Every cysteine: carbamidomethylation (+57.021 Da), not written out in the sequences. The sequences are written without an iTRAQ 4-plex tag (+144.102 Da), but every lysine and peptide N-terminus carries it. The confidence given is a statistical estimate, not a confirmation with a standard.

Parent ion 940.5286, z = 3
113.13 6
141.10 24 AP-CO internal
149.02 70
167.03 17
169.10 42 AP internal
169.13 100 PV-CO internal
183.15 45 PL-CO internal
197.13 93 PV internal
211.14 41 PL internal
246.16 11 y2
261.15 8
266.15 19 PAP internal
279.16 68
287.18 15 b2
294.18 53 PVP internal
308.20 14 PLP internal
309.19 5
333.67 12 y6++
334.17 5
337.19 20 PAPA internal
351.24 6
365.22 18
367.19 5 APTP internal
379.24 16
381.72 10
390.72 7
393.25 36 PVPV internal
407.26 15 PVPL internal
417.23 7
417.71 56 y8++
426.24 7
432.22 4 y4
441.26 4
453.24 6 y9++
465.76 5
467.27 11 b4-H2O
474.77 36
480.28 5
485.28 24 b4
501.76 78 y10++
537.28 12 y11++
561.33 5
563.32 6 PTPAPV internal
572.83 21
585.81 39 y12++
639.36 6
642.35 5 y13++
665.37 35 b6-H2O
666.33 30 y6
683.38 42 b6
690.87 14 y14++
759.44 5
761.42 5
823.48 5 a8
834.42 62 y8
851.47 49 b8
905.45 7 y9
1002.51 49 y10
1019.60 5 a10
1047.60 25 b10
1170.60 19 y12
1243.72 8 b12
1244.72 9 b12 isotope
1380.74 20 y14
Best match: AAPTPTPAPVPVPVPLPAPAPAPHGEAR (near certain)
Mods: only the fixed ones; Elemental formula: C128[13C]3H207N34[15N]O34; Error: +0.9 ppm; Share of listed intensity explained: 77%; Cleavages seen: 16 of 27; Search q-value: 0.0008; Protein: Msx2-interacting protein (SPEN, Q96T58); Taxon: Homo sapiens; Precursor neutral mass: 2818.564 Da; Residues whose order the peaks leave open: A1-A2, P3-T4, P5-T6, P7-A8, P9-V10, P11-V12, P13-V14, P21-A22, P23-H24, G25-E26, A27-R28

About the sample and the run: The biological source of the sample is Homo sapiens. Conditions of this sample: strain: HCT116; material: cells; health: colorectal cancer; itraq mix: metastatic clone (116, 117) vs non-metastatic parent clone (114, 115). Proteins were digested with trypsin. The peptides were measured on LTQ Orbitrap Velos.